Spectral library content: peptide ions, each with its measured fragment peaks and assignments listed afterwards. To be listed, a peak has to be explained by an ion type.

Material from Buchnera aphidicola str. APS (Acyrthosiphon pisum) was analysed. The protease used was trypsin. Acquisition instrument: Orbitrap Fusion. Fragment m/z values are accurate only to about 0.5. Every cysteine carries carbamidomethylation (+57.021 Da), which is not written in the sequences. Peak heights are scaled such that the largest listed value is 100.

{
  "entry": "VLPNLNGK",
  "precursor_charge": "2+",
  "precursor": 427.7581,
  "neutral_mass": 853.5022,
  "Mz": [129.16, 147.17, 185.18, 204.19, 301.19, 318.24, 321.75, 414.33, 431.36, 545.37, 546.42, 642.41, 643.39, 708.46],
  "intensity": [36, 20, 100, 12, 12, 27, 63, 10, 25, 41, 10, 82, 30, 13],
  "assignment": ["y1-H2O", "y1", "a2", "y2", "y3-NH3", "y3", "y6++", "y4-NH3", "y4", "y5", "y5 isotope", "y6", "y6 isotope", "b7"]
}
Probability correct: 95%